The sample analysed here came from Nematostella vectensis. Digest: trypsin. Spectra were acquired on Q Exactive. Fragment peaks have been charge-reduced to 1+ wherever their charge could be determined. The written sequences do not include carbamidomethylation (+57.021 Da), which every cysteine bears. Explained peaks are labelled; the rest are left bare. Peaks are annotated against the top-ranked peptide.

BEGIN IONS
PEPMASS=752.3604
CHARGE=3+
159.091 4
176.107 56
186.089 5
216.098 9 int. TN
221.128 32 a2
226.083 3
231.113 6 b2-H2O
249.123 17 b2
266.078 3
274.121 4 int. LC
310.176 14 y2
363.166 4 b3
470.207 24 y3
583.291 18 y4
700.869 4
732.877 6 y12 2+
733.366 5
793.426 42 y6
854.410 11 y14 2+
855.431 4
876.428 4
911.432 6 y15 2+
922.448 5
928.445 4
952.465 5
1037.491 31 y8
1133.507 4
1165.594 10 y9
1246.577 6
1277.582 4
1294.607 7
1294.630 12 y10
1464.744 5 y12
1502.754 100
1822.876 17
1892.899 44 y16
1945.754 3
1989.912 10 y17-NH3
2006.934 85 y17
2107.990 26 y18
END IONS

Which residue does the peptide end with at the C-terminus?
Lysine, K.

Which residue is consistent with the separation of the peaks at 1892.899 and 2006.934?
Subtraction gives 114.035, which matches the residue mass of asparagine (N) (114.043).

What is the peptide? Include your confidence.
#1 FTNANNEAVEKDEPILCYK, secure, 99%

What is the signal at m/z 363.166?
m/z 363.166: b3, the first 3 residues (FTN), charge 1+.

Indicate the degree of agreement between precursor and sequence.
The mass error is +0.8 ppm, as the calculated m/z is 752.3598.

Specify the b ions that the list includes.
b2 and b3.